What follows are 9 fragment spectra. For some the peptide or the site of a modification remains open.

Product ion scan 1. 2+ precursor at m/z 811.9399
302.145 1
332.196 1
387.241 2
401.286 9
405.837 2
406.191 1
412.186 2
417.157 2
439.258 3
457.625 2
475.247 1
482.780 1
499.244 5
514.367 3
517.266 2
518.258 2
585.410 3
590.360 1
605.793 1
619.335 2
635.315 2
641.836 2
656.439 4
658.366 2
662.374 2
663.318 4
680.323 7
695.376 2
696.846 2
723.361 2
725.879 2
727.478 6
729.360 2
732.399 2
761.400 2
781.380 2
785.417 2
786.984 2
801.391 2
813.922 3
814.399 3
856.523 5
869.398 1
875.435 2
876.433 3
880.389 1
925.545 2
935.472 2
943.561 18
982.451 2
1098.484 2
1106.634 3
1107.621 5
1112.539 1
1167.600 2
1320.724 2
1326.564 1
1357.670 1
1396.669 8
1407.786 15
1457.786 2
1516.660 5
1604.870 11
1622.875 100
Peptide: SQSK(hib)YSEAAALLIR
Confidence: very likely, 90%
Not ruled out: none
Chemical formula: C71H119N19O24
Theoretical neutral mass: 1621.8675 Da
Species: Mus musculus
Stretches of unproven order: S1-Q2, S3-K4, L12-R14
Interpreted peaks:
302.145 1 none
332.196 1 none
387.241 2 none
401.286 9 y3
405.837 2 none
406.191 1 none
412.186 2 none
417.157 2 none
439.258 3 none
457.625 2 none
475.247 1 none
482.780 1 none
499.244 5 b4-H2O
514.367 3 y4
517.266 2 b4
518.258 2 none
585.410 3 y5
590.360 1 none
605.793 1 none
619.335 2 none
635.315 2 none
641.836 2 none
656.439 4 y6
658.366 2 none
662.374 2 none
663.318 4 none
680.323 7 b5
695.376 2 none
696.846 2 none
723.361 2 none
725.879 2 none
727.478 6 y7
729.360 2 none
732.399 2 none
761.400 2 none
781.380 2 none
785.417 2 none
786.984 2 none
801.391 2 none
813.922 3 none
814.399 3 none
856.523 5 y8
869.398 1 none
875.435 2 none
876.433 3 none
880.389 1 none
925.545 2 y9-H2O
935.472 2 none
943.561 18 y9
982.451 2 none
1098.484 2 none
1106.634 3 y10
1107.621 5 none
1112.539 1 none
1167.600 2 none
1320.724 2 none
1326.564 1 none
1357.670 1 none
1396.669 8 none
1407.786 15 y12
1457.786 2 none
1516.660 5 none
1604.870 11 none
1622.875 100 precursor

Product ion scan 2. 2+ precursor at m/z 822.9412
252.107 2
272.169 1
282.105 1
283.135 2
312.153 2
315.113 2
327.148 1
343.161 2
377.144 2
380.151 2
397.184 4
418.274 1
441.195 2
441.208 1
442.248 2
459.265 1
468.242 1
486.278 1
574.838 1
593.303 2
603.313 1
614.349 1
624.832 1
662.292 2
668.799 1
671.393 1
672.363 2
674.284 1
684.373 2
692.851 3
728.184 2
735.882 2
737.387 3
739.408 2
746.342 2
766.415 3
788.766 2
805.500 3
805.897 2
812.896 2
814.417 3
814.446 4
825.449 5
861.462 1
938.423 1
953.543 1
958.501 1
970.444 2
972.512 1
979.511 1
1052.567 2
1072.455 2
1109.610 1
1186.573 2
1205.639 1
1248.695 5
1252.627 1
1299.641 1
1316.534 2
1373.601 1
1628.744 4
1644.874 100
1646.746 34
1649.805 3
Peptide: NPNAPVTK(hib)AGWLYK
Confidence: long shot, 30%
Not ruled out: NPNAPVTKAGWLYK(hib), long shot, 5%
Interpreted peaks under the best match:
252.107 2 none
272.169 1 none
282.105 1 none
283.135 2 none
312.153 2 none
315.113 2 none
327.148 1 none
343.161 2 none
377.144 2 none
380.151 2 b4-NH3
397.184 4 b4
418.274 1 none
441.195 2 none
441.208 1 none
442.248 2 none
459.265 1 none
468.242 1 none
486.278 1 none
574.838 1 none
593.303 2 b6
603.313 1 none
614.349 1 none
624.832 1 none
662.292 2 none
668.799 1 none
671.393 1 none
672.363 2 none
674.284 1 none
684.373 2 none
692.851 3 none
728.184 2 none
735.882 2 none
737.387 3 y6
739.408 2 none
746.342 2 none
766.415 3 none
788.766 2 none
805.500 3 none
805.897 2 none
812.896 2 none
814.417 3 precursor-NH3++
814.446 4 none
825.449 5 none
861.462 1 none
938.423 1 none
953.543 1 none
958.501 1 none
970.444 2 none
972.512 1 none
979.511 1 b9
1052.567 2 y8
1072.455 2 none
1109.610 1 none
1186.573 2 none
1205.639 1 none
1248.695 5 y10
1252.627 1 none
1299.641 1 none
1316.534 2 none
1373.601 1 none
1628.744 4 none
1644.874 100 precursor
1646.746 34 none
1649.805 3 none

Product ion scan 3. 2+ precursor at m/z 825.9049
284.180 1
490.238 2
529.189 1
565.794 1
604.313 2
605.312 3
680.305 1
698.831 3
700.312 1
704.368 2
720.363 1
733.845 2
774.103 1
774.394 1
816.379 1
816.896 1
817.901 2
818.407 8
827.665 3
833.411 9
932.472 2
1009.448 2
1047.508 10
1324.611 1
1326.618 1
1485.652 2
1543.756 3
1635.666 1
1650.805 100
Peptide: ALAAGGYDVEK(hib)NNSR
Confidence: very likely, 90%
Not ruled out: none
Chemical formula: C69H111N21O26
Theoretical neutral mass: 1649.8009 Da
Stretches of unproven order: A1-L2, G5-Y7, N12-R15
Interpreted peaks:
284.180 1 none
490.238 2 y4
529.189 1 none
565.794 1 none
604.313 2 b7
605.312 3 none
680.305 1 none
698.831 3 none
700.312 1 none
704.368 2 y5
720.363 1 none
733.845 2 y13++
774.103 1 none
774.394 1 none
816.379 1 y6-NH3
816.896 1 precursor-H2O++
817.901 2 none
818.407 8 b9
827.665 3 none
833.411 9 y6
932.472 2 y7
1009.448 2 none
1047.508 10 y8
1324.611 1 y11
1326.618 1 none
1485.652 2 none
1543.756 3 none
1635.666 1 none
1650.805 100 precursor

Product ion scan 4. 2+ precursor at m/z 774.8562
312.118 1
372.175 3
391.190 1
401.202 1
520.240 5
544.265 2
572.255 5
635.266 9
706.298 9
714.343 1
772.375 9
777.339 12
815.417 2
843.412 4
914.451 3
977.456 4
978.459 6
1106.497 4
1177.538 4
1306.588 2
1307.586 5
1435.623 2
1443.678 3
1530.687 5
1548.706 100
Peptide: LEEAEK(lac)AADESER
Confidence: likely, 75%
Not ruled out: none
Interpreted peaks:
312.118 1 none
372.175 3 b3
391.190 1 y3
401.202 1 internal AEK(lac)
520.240 5 y4
544.265 2 a5
572.255 5 b5
635.266 9 y5
706.298 9 y6
714.343 1 none
772.375 9 b6
777.339 12 y7
815.417 2 a7
843.412 4 b7
914.451 3 b8
977.456 4 y8
978.459 6 none
1106.497 4 y9
1177.538 4 y10
1306.588 2 y11
1307.586 5 none
1435.623 2 y12
1443.678 3 none
1530.687 5 none
1548.706 100 precursor

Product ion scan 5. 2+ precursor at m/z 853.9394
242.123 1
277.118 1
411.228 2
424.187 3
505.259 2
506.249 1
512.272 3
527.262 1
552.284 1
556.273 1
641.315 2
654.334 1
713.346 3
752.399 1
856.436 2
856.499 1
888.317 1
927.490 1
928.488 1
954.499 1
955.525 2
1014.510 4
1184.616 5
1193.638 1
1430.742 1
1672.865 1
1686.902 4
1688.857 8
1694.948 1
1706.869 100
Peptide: EFFVGLSK(hib)WTNHR
Confidence: toss-up, 40%
Not ruled out: none
Interpreted peaks:
242.123 1 none
277.118 1 b2
411.228 2 none
424.187 3 b3
505.259 2 none
506.249 1 none
512.272 3 none
527.262 1 y4
552.284 1 none
556.273 1 none
641.315 2 none
654.334 1 none
713.346 3 y5
752.399 1 none
856.436 2 none
856.499 1 none
888.317 1 none
927.490 1 none
928.488 1 none
954.499 1 none
955.525 2 none
1014.510 4 y7
1184.616 5 y9
1193.638 1 none
1430.742 1 y11
1672.865 1 none
1686.902 4 none
1688.857 8 none
1694.948 1 none
1706.869 100 precursor

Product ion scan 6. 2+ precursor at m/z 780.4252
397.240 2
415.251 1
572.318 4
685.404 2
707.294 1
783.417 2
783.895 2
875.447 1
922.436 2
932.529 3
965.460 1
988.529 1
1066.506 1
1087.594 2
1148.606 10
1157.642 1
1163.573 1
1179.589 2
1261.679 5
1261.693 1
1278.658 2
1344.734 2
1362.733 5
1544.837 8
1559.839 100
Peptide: AVILELKEAEC(cam)AK(hib)
Confidence: long shot, 30%
Not ruled out: AVILELK(hib)EAEC(cam)AK, long shot, 10%
Interpreted peaks under the best match:
397.240 2 none
415.251 1 none
572.318 4 none
685.404 2 none
707.294 1 none
783.417 2 none
783.895 2 none
875.447 1 none
922.436 2 none
932.529 3 none
965.460 1 none
988.529 1 none
1066.506 1 none
1087.594 2 none
1148.606 10 none
1157.642 1 none
1163.573 1 y9
1179.589 2 none
1261.679 5 none
1261.693 1 none
1278.658 2 none
1344.734 2 none
1362.733 5 none
1544.837 8 none
1559.839 100 precursor

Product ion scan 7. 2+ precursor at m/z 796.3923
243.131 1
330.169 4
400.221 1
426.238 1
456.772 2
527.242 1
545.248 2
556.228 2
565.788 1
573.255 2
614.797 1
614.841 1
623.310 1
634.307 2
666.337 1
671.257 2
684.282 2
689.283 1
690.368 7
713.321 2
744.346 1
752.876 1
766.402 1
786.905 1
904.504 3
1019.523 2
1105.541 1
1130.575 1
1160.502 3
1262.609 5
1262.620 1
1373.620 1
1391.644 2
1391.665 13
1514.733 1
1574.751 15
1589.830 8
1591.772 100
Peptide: SLENEDK(hib)EETLAK
Confidence: very likely, 90%
Not ruled out: none
Chemical formula: C66H110N16O29
Theoretical neutral mass: 1590.7625 Da
Species: Mus musculus
Stretches of unproven order: N4-E5, T10-K13
Interpreted peaks:
243.131 1 none
330.169 4 b3
400.221 1 none
426.238 1 none
456.772 2 none
527.242 1 none
545.248 2 none
556.228 2 b5-NH3
565.788 1 y9-H2O++
573.255 2 b5
614.797 1 none
614.841 1 none
623.310 1 none
634.307 2 none
666.337 1 none
671.257 2 b6-NH3
684.282 2 none
689.283 1 none
690.368 7 y6
713.321 2 none
744.346 1 none
752.876 1 y12++
766.402 1 none
786.905 1 none
904.504 3 y7
1019.523 2 y8
1105.541 1 none
1130.575 1 y9-H2O
1160.502 3 b9
1262.609 5 y10
1262.620 1 none
1373.620 1 none
1391.644 2 y11
1391.665 13 none
1514.733 1 none
1574.751 15 none
1589.830 8 none
1591.772 100 precursor

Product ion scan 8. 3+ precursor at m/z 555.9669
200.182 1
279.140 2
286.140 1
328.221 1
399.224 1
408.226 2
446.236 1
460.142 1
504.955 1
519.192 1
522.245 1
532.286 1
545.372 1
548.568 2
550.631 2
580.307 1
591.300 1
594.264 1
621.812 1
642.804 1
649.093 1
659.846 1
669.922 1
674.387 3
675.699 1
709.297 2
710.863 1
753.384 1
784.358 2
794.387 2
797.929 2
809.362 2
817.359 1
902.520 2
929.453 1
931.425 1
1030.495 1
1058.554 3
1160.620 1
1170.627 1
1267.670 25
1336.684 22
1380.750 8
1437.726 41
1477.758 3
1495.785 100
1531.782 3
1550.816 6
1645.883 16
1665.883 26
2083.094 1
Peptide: AVDIPHMDIEALK(hib)K
Confidence: likely, 70%
Not ruled out: AVDIPHMDIEALKK(hib), long shot, 20%
Species: Mus musculus
Interpreted peaks under the best match:
200.182 1 none
279.140 2 none
286.140 1 b3
328.221 1 internal LK(hib)
399.224 1 b4
408.226 2 none
446.236 1 none
460.142 1 none
504.955 1 none
519.192 1 none
522.245 1 none
532.286 1 y13+++
545.372 1 y4
548.568 2 none
550.631 2 none
580.307 1 none
591.300 1 none
594.264 1 none
621.812 1 none
642.804 1 none
649.093 1 none
659.846 1 none
669.922 1 none
674.387 3 none
675.699 1 none
709.297 2 none
710.863 1 none
753.384 1 none
784.358 2 none
794.387 2 none
797.929 2 y13++
809.362 2 none
817.359 1 none
902.520 2 y7
929.453 1 none
931.425 1 none
1030.495 1 none
1058.554 3 none
1160.620 1 none
1170.627 1 y9
1267.670 25 y10
1336.684 22 none
1380.750 8 y11
1437.726 41 none
1477.758 3 none
1495.785 100 y12
1531.782 3 none
1550.816 6 none
1645.883 16 none
1665.883 26 precursor
2083.094 1 none

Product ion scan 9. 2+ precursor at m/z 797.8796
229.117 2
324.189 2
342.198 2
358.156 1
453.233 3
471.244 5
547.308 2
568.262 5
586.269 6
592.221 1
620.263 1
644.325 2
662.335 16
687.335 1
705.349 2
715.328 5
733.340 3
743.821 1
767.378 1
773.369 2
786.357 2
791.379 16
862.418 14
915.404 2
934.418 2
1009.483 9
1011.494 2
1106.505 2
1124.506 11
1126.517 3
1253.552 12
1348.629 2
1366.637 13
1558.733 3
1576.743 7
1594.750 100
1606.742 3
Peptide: EVLEDFAEDGEK(hib)K
Confidence: very likely, 90%
Not ruled out: none
Chemical formula: C69H107N15O28
Theoretical neutral mass: 1593.7410 Da
Stretches of unproven order: E1-V2, G10-K13
Interpreted peaks:
229.117 2 b2
324.189 2 b3-H2O
342.198 2 b3
358.156 1 none
453.233 3 b4-H2O
471.244 5 b4
547.308 2 y4
568.262 5 b5-H2O
586.269 6 b5
592.221 1 none
620.263 1 none
644.325 2 y5-H2O
662.335 16 y5
687.335 1 none
705.349 2 a6
715.328 5 b6-H2O
733.340 3 b6
743.821 1 none
767.378 1 none
773.369 2 y6-H2O
786.357 2 none
791.379 16 y6
862.418 14 y7
915.404 2 b8-H2O
934.418 2 none
1009.483 9 y8
1011.494 2 none
1106.505 2 y9-H2O
1124.506 11 y9
1126.517 3 none
1253.552 12 y10
1348.629 2 y11-H2O
1366.637 13 y11
1558.733 3 none
1576.743 7 none
1594.750 100 precursor
1606.742 3 none

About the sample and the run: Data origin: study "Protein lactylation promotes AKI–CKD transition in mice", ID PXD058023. The sample was obtained from Mus musculus. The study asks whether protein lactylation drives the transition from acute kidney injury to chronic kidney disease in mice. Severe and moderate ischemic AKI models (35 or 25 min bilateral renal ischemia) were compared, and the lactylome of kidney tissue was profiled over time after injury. Proteolysis was carried out with trypsin. Spectra were acquired on timsTOF Pro. Fragments with a clear isotope pattern were recalculated as singly charged ions.